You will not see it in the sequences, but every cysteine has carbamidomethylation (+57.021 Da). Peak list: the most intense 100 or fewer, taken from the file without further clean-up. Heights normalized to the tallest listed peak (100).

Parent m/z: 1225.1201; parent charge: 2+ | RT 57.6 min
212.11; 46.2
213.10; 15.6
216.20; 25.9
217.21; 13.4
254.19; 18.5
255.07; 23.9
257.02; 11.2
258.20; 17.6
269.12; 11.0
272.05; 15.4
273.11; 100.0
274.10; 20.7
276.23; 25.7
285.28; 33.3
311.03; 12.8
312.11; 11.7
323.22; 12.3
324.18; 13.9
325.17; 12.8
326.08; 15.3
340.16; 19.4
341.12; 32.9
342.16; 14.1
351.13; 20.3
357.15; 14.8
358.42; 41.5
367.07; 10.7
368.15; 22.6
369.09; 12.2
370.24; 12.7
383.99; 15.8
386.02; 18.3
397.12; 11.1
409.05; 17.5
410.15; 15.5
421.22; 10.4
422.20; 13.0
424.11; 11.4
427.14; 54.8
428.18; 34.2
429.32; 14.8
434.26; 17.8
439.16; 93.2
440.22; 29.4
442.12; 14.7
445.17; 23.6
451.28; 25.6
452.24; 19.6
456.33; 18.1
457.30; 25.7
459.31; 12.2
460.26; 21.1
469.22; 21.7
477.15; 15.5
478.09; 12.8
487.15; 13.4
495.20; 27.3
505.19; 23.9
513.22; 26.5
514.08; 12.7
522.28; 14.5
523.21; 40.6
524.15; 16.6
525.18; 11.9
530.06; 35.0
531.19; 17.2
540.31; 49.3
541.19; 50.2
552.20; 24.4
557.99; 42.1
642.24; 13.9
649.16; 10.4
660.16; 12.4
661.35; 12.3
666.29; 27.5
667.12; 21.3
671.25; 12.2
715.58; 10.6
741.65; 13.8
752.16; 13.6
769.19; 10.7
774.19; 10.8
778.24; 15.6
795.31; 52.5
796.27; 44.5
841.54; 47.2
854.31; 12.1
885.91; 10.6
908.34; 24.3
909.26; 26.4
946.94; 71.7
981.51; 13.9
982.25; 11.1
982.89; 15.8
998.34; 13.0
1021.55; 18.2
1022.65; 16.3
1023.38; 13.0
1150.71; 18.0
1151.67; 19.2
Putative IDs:
* TNGITAPNPFSQAELIENIYEK	near certain
Modifications: none
Molecular formula: C109H169N27O37
Mass error: +3.4 ppm
Matched intensity: 30%
Cleavages seen: 11 of 21
Source protein: Polyketide synthase PksM (pksM, P40872)
Position in protein: 3790-3811
Protein's organism: Bacillus subtilis
Neutral mass: 2448.226 Da
Identified fragments: 276.23 -> y2 +EK; 439.16 -> y3 +Y; 552.20 -> y4 +I; 666.29 -> y5 +N; 795.31 -> y6 +E; 908.34 -> y7 +I; 1021.55 -> y8 +L; 946.94 -> y16^2; 216.20 -> b2 +TN; 273.11 -> b3 +G; 487.15 -> b5 +IT; 255.07 -> b3-H2O; 368.15 -> b4-H2O; 469.22 -> b5-H2O; 540.31 -> b6-H2O; 541.19 -> b6-NH3; 440.22 -> y3+i

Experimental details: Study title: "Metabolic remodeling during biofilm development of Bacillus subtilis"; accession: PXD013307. The sample is from Bacillus subtilis subsp. subtilis NCIB 3610 = ATCC 6051 = DSM 10. Sample conditions: strain: NCIB 3610; material: pellicle biofilm cells; time: 28 h. Cleavage enzyme: trypsin. Tandem mass spectra were obtained by HCD. Fragments were measured at unit resolution, so match them within 0.5 m/z.